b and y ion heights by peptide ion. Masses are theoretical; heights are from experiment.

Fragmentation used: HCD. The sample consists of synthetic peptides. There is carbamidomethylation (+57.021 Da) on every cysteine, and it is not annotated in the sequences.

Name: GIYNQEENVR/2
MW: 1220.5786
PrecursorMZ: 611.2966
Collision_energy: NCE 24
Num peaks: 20
171.113 15 b2+
175.119 15 y1+
274.187 8 y2+
334.176 16 b3+
387.691 5 y6++
388.230 14 y3+
444.712 13 y7++
448.219 8 b4+
517.273 28 y4+
526.244 100 y8++
576.278 7 b5+
582.786 2 y9++
646.315 53 y5+
705.320 2 b6+
774.374 44 y6+
834.363 2 b7+
888.417 65 y7+
948.406 1 b8+
1047.474 3 b9+
1051.480 45 y8+

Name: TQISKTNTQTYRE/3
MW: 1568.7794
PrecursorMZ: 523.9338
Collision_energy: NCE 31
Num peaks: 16
148.060 9 y1+
230.114 63 b2+
304.162 4 y2+
343.198 4 b3+
467.225 7 y3+
568.273 27 y4+
570.786 17 y9++
614.302 60 y10++
670.844 100 y11++
696.331 12 y5+
734.873 6 y12++
773.415 3 b7+
797.379 8 y6+
911.422 10 y7+
1012.469 24 y8+
1227.596 2 y10+

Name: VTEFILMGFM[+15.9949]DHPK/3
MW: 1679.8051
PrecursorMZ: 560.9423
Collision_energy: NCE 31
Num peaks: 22
147.113 17 y1+
201.123 43 b2+
244.166 25 y2+
330.166 3 b3+
381.224 13 y3+
424.192 11 y7++
477.234 7 b4+
489.712 19 y8++
496.251 6 y4+
546.254 26 y9++
590.318 7 b5+
602.796 17 y10++
643.287 15 y5+
676.331 23 y11++
703.403 8 b6+
740.852 21 y12++
790.355 10 y6+
791.376 27 y13++
847.377 100 y7+
978.417 73 y8+
1091.501 46 y9+
1204.585 10 y10+

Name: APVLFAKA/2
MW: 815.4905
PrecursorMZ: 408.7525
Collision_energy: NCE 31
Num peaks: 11
169.097 56 b2+
218.150 63 y2+
268.166 25 b3+
289.187 43 y3+
373.234 64 y7++
381.250 10 b4+
436.255 50 y4+
528.318 16 b5+
549.340 100 y5+
648.408 51 y6+
745.461 11 y7+

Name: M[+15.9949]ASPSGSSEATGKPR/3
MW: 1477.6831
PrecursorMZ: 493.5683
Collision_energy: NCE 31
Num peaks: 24
175.119 1 y1+
219.080 50 b2+
272.172 8 y2+
279.672 5 y5++
306.112 13 b3+
315.190 5 y6++
379.711 1 y7++
400.267 2 y3+
423.227 4 y8++
457.288 13 y4+
466.743 3 y9++
495.254 13 y10++
538.770 18 y11++
558.336 16 y5+
587.297 100 y12++
629.373 14 y6+
630.813 41 y13++
634.250 1 b7+
666.331 5 y14++
758.416 5 y7+
845.448 6 y8+
932.480 3 y9+
989.501 7 y10+
1076.533 8 y11+

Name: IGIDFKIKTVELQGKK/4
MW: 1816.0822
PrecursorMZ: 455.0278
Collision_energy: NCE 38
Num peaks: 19
147.113 100 y1+
171.113 52 b2+
275.208 24 y2+
287.190 7 y5++
332.229 30 y3+
399.224 7 b4+
460.288 18 y4+
515.816 7 y9++
572.358 11 y10++
573.372 27 y5+
636.406 12 y11++
674.387 10 b6+
702.414 32 y6+
709.940 6 y12++
767.454 27 y13++
801.483 16 y7+
902.531 38 y8+
1030.625 25 y9+
1143.710 13 y10+